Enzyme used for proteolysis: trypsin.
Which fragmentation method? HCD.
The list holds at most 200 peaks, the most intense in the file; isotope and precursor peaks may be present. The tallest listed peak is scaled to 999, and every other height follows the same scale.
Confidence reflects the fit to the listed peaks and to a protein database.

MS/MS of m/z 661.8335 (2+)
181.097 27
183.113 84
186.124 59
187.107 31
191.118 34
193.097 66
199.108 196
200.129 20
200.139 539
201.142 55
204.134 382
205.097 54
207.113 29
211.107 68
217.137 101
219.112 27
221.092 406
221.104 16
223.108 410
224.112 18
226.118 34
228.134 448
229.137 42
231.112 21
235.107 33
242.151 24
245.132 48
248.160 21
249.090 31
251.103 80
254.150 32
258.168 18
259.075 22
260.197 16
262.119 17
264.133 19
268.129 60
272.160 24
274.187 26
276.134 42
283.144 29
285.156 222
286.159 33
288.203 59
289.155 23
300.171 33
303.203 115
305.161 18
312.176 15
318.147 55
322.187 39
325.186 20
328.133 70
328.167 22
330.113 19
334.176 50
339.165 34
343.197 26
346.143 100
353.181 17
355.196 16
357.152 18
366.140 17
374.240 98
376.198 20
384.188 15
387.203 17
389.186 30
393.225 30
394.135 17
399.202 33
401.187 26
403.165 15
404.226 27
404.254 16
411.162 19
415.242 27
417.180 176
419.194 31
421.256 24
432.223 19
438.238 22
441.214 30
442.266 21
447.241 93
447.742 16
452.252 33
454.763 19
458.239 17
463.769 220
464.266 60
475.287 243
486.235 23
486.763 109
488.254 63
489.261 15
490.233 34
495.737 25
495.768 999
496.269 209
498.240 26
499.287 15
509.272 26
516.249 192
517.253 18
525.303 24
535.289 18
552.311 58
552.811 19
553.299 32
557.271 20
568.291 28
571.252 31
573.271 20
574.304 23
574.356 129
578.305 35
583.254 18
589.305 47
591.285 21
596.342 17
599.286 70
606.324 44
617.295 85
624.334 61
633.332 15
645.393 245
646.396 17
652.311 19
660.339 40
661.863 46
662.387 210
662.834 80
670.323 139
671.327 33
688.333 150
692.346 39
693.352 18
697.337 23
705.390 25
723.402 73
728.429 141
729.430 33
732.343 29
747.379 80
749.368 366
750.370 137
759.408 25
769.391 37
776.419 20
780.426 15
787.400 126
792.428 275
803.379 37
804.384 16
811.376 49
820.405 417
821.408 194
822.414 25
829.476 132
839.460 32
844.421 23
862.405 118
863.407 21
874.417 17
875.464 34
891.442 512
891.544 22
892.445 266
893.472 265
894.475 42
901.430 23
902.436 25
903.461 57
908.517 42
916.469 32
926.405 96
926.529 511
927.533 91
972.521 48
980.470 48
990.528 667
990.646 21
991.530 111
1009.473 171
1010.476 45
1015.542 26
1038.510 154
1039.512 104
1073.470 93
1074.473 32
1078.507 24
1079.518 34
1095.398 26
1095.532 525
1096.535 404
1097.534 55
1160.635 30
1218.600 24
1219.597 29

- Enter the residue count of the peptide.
  13 amino acid residues.

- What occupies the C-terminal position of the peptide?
  Arginine [R].

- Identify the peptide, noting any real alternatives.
  NLGFAAGNNAAFR
Probability: 0.99

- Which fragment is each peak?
  200.139 (a2); 201.142 (a2 13C); 211.107 (b2-NH3); 228.134 (b2); 229.137 (b2 13C); 268.129 (b3-NH3); 276.134 (internal GFA); 285.156 (b3); 286.159 (b3 13C); 305.161 (y2-NH3); 322.187 (y2); 357.152 (internal AGNN); 376.198 (y3-NH3); 393.225 (y3); 404.226 (a4); 432.223 (b4); 486.235 (b5-NH3); 557.271 (b6-NH3); 578.305 (y5); 692.346 (y6); 693.352 (y6 13C); 732.343 (y7-NH3); 749.368 (y7); 750.370 (y7 13C); 803.379 (y8-NH3); 804.384 (y8-NH3 13C); 820.405 (y8); 821.408 (y8 13C); 822.414 (y8 13C2); 874.417 (y9-NH3); 891.442 (y9); 892.445 (y9 13C); 1038.510 (y10); 1039.512 (y10 13C); 1078.507 (y11-NH3); 1095.532 (y11); 1096.535 (y11 13C); 1097.534 (y11 13C2)
Likely also present: YGIPTM[Oxidation]AVTAVGK [z=2] - 204.134 (y2); 221.092 (b2); 303.203 (y3); 334.176 (b3); 374.240 (y4); 475.287 (y5); 574.356 (y6); 645.393 (y7); 792.428 (y8); 893.472 (y9); 990.528 (y10); 1160.635 (y12)